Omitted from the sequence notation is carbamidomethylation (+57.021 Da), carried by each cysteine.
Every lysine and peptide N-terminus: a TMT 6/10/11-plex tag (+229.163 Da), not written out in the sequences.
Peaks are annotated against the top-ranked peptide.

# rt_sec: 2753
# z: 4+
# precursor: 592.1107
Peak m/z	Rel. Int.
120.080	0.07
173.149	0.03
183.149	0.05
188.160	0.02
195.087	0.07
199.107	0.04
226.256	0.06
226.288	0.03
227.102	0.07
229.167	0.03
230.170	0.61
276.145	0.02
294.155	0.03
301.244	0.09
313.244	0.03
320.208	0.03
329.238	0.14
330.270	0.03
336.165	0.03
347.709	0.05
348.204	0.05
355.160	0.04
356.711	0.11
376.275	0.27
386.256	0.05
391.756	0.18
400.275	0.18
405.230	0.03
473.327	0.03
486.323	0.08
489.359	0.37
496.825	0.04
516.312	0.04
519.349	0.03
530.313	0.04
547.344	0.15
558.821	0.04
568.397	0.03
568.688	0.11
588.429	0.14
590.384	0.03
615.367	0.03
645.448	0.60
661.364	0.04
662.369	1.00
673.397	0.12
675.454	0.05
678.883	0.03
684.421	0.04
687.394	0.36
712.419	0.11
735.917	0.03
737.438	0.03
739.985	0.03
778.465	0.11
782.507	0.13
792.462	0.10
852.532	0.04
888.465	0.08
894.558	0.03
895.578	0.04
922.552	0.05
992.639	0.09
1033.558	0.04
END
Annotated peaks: {"662.369": "b4", "230.170": "intact tag", "645.448": "y4", "489.359": "y2", "687.394": "b8++", "376.275": "y1", "391.756": "y5++", "400.275": "b2", "547.344": "b3", "588.429": "y3", "329.238": "b1", "782.507": "y5", "712.419": "int(PEQK)", "568.688": "y11+++", "792.462": "b10++", "992.639": "y7", "301.244": "a1", "486.323": "int(QK)", "888.465": "b6", "227.102": "int(PE)", "120.080": "immonium F", "195.087": "int(HG)", "922.552": "int(PEQKPL)", "675.454": "y8++", "348.204": "int(PLH)", "355.160": "int(PEQ)", "496.825": "y7++", "199.107": "int(PE-CO)", "852.532": "y11++", "735.917": "b9++", "615.367": "int(EQK)", "294.155": "int(HGV)", "678.883": "b8-NH3++", "519.349": "a3", "568.397": "int(KPL)"}
Best hit: VAFDPEQKPLHGVLK
Estimated probability: 0.99
Calculated monoisotopic mass: 2364.4138 Da
Intensity explained: 82%
Bonds covered: 13 of 14
Protein match: Ribosomal RNA processing protein 1 homolog B (RRP1B, Q14684)
Taxon: Homo sapiens
Measured neutral mass: 2364.414 Da
Residues the ladder does not order: P5-E6

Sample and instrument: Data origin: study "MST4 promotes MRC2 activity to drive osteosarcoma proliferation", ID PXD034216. Organism(s): Homo sapiens. Sample conditions: strain: SaOS-2; material: osteosarcoma cells; tmt mix: MST4 overexpression and empty vector control, three replicates each. The digesting enzyme was trypsin. These are HCD spectra acquired on Orbitrap Fusion.